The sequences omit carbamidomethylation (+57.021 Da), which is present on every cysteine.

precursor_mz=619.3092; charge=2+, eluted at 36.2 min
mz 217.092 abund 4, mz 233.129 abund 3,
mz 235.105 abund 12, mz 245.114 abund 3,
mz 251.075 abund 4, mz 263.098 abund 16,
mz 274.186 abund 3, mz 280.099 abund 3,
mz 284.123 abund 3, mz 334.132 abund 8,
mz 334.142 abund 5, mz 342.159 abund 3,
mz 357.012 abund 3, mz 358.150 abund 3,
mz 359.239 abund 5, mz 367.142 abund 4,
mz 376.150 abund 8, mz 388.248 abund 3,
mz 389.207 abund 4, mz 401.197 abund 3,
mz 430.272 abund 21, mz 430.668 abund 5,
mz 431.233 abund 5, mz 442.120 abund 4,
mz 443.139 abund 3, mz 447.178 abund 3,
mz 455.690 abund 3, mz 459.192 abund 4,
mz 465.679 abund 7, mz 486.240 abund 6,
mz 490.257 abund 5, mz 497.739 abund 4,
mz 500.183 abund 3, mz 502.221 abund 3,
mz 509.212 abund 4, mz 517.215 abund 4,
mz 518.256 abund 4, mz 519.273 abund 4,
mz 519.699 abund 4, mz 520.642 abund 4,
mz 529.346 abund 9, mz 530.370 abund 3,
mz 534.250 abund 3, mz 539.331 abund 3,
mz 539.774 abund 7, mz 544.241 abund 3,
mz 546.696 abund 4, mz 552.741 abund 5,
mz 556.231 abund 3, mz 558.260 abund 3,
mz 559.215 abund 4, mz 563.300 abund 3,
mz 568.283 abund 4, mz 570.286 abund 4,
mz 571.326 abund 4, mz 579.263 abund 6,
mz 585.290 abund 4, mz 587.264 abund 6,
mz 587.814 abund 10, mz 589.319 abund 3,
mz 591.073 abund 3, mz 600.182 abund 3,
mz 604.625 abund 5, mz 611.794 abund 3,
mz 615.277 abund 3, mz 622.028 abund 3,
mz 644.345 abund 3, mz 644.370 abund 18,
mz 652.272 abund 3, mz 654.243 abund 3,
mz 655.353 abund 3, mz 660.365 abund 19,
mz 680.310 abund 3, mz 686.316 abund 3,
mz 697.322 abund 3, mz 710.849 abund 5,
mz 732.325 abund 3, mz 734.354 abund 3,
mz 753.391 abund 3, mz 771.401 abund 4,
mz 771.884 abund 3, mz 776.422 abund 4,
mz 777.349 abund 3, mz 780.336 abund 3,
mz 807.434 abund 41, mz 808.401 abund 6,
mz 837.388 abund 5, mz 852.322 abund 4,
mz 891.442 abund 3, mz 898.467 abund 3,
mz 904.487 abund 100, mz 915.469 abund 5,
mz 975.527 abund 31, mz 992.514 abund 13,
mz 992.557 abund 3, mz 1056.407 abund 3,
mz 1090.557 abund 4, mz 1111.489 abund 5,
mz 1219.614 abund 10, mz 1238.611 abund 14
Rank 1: FDAPYDVAAIR
Probability: 0.99
PTMs: none | Calculated mass: 1236.6139 Da | Error: -8.1 ppm | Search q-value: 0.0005 | Protein: Cysteine desulfurase (CCNA_01936, A0A0H3CAQ0) | Position in protein: 3-13 | Observed mass: 1236.604 Da | Termini: one end was not made by the enzyme
Identified fragments: a2 (235.105); b2 (263.098); internal-DAP (284.123); b3 (334.142); y3 (359.239); internal-PYD (376.150); y4 (430.272); y5 (529.346); y6 (644.370); y7 (807.434); y8 (904.487); y9 (975.527); y10 (1090.557)

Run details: Organism of origin: Caulobacter vibrioides NA1000. Sample conditions: strain: NA1000; medium: PYE. Digested with trypsin. The data come from timsTOF Pro.